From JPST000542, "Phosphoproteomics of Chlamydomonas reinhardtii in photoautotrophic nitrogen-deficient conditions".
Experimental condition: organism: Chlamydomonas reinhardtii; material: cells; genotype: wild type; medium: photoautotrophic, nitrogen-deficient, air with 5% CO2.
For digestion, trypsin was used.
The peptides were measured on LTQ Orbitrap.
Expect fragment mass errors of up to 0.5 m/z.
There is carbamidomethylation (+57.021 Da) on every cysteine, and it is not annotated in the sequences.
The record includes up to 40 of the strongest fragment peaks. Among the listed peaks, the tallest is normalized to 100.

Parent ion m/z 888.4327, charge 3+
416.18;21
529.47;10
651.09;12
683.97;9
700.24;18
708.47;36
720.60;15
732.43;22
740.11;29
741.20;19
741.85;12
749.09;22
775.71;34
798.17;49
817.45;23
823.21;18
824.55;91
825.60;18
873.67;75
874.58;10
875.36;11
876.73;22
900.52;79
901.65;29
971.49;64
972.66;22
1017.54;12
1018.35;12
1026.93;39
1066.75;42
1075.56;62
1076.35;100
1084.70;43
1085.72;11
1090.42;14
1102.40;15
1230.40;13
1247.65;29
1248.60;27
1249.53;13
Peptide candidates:
  FQS[Phospho]APGS[Phospho]RVGTPAYLAPEVILTTK: 0.60
  FQS[Phospho]APGSRVGT[Phospho]PAYLAPEVILTTK: 0.30
Ion assignments, taking the likeliest candidate: b4-H3PO4 (416.18), y12-H2O^2 or b6-NH3 (651.09), y13^2 (708.47), b15-H3PO4^2 (798.17), y8 (900.52), y8+i (901.65), y9 (971.49), y9+i (972.66), y19^2 (1026.93), y20^2 (1075.56), y10 (1084.70), y10+i (1085.72), b9 (1090.42), b11-H2O (1230.40), y11 (1247.65)